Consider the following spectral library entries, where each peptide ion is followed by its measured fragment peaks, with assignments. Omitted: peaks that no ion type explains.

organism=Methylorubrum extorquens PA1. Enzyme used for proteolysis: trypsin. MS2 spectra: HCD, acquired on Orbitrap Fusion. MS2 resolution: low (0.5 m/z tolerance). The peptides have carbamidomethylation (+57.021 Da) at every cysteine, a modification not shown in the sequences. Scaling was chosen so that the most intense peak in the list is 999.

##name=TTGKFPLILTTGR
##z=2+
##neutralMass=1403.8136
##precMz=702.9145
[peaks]
157.15 / 69 (y1-18)
175.18 / 83 (y1 or a2)
185.28 / 76 (b2-18)
203.06 / 51 (b2)
388.15 / 153 (b4)
434.19 / 58 (y4)
507.48 / 38 (a5)
509.38 / 64 (y9^2+)
517.31 / 136 (b5-18)
535.32 / 421 (b5)
536.36 / 55 (b5 M+1)
547.37 / 102 (y5)
573.42 / 47 (y10^2+)
601.96 / 116 (y11^2+)
652.42 / 55 (y12^2+)
660.45 / 86 (y6)
694.03 / 93 (parent-18^2+)
773.59 / 51 (y7)
852.62 / 41 (y8-18)
870.63 / 999 (y8)
871.56 / 253 (y8 M+1)
1017.66 / 412 (y9)
1018.65 / 139 (y9 M+1)
Confidence: very strong

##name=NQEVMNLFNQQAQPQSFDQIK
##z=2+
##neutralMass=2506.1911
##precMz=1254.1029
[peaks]
226.08 / 193 (b2-17)
243.04 / 142 (b2)
370.15 / 79 (y3-18)
372.09 / 358 (b3)
471.26 / 204 (b4)
503.34 / 94 (y4)
585.17 / 121 (b5-17)
602.36 / 78 (b5)
699.25 / 152 (b6-17)
737.40 / 246 (y6)
738.38 / 58 (y6 M+1)
812.50 / 96 (b7-17)
829.52 / 112 (b7)
944.49 / 152 (y8-18 or y16-18^2+)
962.58 / 999 (y8)
963.56 / 245 (y8 M+1)
1073.61 / 216 (b9-17 or y9-17)
1090.39 / 104 (b9 or y9)
1161.58 / 220 (y10)
1245.32 / 144 (parent-18^2+)
1678.92 / 90 (y14)
Confidence: very strong

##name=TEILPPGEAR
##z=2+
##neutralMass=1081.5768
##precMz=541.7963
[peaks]
175.10 / 131 (y1)
203.18 / 243 (a2)
212.98 / 53 (b2-18)
231.07 / 754 (b2)
246.10 / 69 (y2)
313.69 / 293 (y6^2+)
344.13 / 462 (b3)
439.23 / 47 (b4-18)
457.17 / 58 (b4)
511.20 / 103 (y5-18)
529.37 / 51 (y5)
532.75 / 82 (parent-18^2+)
626.41 / 999 (y6)
627.48 / 157 (y6 M+1)
739.54 / 229 (y7)
852.41 / 62 (y8)
Confidence: very strong

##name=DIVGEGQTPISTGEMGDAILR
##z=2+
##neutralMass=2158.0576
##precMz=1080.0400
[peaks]
175.27 / 130 (y1)
201.15 / 121 (a2)
229.10 / 621 (b2)
288.14 / 372 (y2)
328.09 / 185 (b3)
357.13 / 180 (a4)
385.07 / 174 (b4)
401.20 / 197 (y3)
486.36 / 173 (a5)
543.34 / 198 (a6)
571.16 / 148 (b6)
644.31 / 311 (y6)
680.51 / 221 (y13^2+)
775.81 / 385 (y7)
776.94 / 129 (y7 M+1)
800.45 / 286 (b8)
961.77 / 335 (y9)
1062.24 / 451 (y10)
1149.70 / 698 (y11)
1150.66 / 201 (y11 M+1)
1359.90 / 999 (y13)
1360.77 / 178 (y13 M+1)
1460.85 / 401 (y14)
Confidence: very strong